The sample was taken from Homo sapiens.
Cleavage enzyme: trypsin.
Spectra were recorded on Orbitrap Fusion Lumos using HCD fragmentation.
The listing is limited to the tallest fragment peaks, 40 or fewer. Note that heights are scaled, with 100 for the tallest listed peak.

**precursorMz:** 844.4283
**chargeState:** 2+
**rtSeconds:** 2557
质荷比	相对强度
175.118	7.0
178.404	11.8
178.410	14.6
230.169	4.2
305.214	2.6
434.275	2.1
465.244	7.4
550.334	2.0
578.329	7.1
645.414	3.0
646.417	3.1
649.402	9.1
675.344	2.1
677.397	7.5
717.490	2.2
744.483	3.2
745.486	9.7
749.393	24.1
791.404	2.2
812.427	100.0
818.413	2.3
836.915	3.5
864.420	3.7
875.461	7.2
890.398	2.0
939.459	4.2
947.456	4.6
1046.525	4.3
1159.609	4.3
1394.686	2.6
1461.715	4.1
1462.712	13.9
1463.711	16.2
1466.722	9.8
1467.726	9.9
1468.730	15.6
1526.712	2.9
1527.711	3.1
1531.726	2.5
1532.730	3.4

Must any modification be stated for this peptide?
Yes, the peptide carries a TMTpro tag on the N-terminus, carbamidomethylation on C1 and oxidation on M4.

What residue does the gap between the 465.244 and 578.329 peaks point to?
Here the gap is 113.085, a match for leucine or isoleucine (L/I) with its residue mass of 113.084.

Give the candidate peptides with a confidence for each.
[+304.2071]-C[+57.0215]LVM[+15.9949]DVQAFER (0.99)

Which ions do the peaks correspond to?
175.118 (y1), 305.214 (whole tag), 465.244 (b1), 550.334 (a2), 578.329 (b2), 649.402 (a3), 677.397 (b3), 749.393 (y6), 812.427 (precursor-64^2), 864.420 (y7), 875.461 (b5-64), 939.459 (b5), 947.456 (y8-64), 1046.525 (y9-64), 1159.609 (y10-64)

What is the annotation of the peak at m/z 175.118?
m/z 175.118 is due to y1, that is, the last residue (R), charge 1+.